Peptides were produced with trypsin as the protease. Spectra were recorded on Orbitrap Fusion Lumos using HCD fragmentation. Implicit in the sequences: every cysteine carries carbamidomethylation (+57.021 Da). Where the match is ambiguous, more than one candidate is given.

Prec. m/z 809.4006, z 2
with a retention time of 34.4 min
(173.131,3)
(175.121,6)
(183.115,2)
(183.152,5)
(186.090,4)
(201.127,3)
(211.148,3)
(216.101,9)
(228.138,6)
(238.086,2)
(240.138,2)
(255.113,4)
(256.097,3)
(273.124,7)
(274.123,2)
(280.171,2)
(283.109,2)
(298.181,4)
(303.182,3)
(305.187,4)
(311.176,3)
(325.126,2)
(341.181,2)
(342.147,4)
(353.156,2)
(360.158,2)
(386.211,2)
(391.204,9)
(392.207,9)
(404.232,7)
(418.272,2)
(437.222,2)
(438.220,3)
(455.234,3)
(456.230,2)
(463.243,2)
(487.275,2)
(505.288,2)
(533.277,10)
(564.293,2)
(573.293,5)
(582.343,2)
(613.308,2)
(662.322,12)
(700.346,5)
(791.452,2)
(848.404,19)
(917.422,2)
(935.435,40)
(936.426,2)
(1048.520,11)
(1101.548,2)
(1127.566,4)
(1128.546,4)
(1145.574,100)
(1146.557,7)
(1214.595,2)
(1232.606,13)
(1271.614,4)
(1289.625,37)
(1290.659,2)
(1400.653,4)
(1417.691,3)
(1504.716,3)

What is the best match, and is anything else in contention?
LSQGSPLSWEETQR (very high)

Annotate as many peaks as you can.
173.131: a2, 175.121: y1, 183.115: b2-18, 183.152: int(PL-28), 186.090: int(QG), 201.127: b2, 211.148: int(PL), 216.101: int(SQ), 255.113: int(SQG-18), 273.124: int(SQG), 274.123: int(SW), 280.171: int(SPL-18), 298.181: int(SPL), 303.182: y2, 311.176: b3-18, 360.158: int(SQGS), 386.211: b4, 404.232: y3, 455.234: b5-18, 533.277: y4, 564.293: y9-18^2, 573.293: y9^2, 613.308: int(PLSWE), 662.322: y5, 700.346: y12-18^2, 848.404: y6, 917.422: y7-18, 935.435: y7, 1048.520: y8, 1127.566: y9-18, 1128.546: y9-17, 1145.574: y9, 1214.595: y10-18, 1232.606: y10, 1271.614: y11-18, 1289.625: y11, 1400.653: y12-17, 1417.691: y12, 1504.716: y13